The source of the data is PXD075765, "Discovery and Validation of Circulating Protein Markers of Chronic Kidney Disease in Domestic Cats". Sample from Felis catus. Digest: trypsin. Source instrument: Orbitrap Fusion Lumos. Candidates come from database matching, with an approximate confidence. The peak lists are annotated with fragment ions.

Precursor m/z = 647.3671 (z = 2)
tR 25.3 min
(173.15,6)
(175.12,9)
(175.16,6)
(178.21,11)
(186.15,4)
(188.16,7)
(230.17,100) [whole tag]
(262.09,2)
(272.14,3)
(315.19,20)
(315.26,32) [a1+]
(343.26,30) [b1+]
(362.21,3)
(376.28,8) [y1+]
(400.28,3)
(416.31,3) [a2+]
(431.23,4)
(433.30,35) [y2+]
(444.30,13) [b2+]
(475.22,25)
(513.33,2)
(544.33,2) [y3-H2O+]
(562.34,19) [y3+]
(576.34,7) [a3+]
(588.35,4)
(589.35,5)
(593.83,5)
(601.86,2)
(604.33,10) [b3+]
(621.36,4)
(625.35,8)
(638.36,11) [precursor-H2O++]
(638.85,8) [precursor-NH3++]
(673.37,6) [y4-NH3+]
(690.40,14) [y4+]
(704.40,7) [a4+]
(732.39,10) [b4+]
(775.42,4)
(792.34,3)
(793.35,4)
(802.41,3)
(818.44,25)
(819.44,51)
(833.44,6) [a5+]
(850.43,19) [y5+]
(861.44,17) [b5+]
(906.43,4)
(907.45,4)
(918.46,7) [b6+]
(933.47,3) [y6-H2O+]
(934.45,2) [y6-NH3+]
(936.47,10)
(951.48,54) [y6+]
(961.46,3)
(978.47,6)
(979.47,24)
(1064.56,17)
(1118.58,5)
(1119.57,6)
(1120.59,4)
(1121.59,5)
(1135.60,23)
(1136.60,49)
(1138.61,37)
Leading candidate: [TMT6plex]-ITC[Carbamidomethyl]QEGK[TMT6plex]
Certainty: 99%
PTMs: a TMT 6/10/11-plex tag on the N-terminus, carbamidomethylation on C3 and a TMT 6/10/11-plex tag on K7; Molecular formula: C49[13C]8H98N12[15N]2O17S; Calculated mass: 1292.7164 Da; Bond coverage: 6 of 6; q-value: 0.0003; Species: Felis catus